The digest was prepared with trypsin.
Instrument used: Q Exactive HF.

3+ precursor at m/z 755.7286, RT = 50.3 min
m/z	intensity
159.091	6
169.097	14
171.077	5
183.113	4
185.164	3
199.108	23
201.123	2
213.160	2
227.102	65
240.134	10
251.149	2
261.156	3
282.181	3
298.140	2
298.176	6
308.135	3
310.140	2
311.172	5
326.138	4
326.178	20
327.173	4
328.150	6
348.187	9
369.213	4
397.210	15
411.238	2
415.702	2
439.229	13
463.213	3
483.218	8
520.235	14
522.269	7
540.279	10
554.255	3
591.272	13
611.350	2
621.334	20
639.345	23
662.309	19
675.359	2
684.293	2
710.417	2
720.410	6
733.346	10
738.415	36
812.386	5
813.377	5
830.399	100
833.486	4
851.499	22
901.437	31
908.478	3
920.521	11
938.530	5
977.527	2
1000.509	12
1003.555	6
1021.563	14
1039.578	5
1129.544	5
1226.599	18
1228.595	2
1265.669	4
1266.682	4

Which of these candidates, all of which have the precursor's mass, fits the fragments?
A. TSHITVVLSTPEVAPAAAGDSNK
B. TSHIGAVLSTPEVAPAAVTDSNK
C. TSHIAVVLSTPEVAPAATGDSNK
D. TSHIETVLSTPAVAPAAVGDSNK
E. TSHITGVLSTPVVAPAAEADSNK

A fits best. Tally of matched b and y ions: 21 for A, 4 for B, 5 for C, 5 for D and 5 for E.

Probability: 99%
Ions assigned: 830.40 y9 | 227.10 int(PE) | 738.42 b7 | 901.44 y10 | 199.11 int(TP) | 639.35 b6 | 851.50 b8 | 621.33 b6-H2O | 662.31 y7 | 1226.60 y13 | 397.21 int(PEVA) | 1021.56 b10-H2O | 520.24 y5 | 169.10 int(AP) | 591.27 y6 | 439.23 b4 | 1000.51 y11 | 920.52 b9-H2O | 733.35 y8 | 240.13 int(APA) | 540.28 b5 | 348.19 y3 | 483.22 int(PAAAGD) | 522.27 b5-H2O | 328.15 int(TPE) | 1129.54 y12 | 813.38 y9-NH3 | 812.39 y9-H2O | 938.53 b9 | 1039.58 b10 | 171.08 b2-H2O | 311.17 b6-H2O++ | 183.11 int(TV-H2O) | 1266.68 b12 isotope | 833.49 b8-H2O | 1265.67 b12 | 308.14 b3-H2O | 261.16 y2 | 185.16 int(VL-CO) | 463.21 y4 | 201.12 int(TV) | 310.14 int(TPE-H2O) | 611.35 a6 | 710.42 a7 | 251.15 int(HI) | 415.70 y9++ | 213.16 int(VL)